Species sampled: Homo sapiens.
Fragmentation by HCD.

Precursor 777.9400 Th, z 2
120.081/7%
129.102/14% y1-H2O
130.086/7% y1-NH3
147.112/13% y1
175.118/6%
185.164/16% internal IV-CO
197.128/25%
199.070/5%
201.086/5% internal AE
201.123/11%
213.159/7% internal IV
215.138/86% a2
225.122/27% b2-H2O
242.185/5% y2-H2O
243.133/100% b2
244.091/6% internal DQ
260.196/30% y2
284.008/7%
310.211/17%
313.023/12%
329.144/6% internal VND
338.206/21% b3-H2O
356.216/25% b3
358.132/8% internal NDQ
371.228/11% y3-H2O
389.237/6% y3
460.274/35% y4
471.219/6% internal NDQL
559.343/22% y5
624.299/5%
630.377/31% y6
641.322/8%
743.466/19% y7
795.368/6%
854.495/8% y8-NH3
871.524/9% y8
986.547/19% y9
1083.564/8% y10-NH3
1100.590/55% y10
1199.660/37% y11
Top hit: ELIVNDQLAVAELK (confident, 99%)
Formula: C69H119N17O23; Theoretical neutral mass: 1553.8665 Da; Error: -0.7 ppm; Share of listed intensity explained: 85%; Backbone bonds with an ion: 12 of 13; Protein's organism: Homo sapiens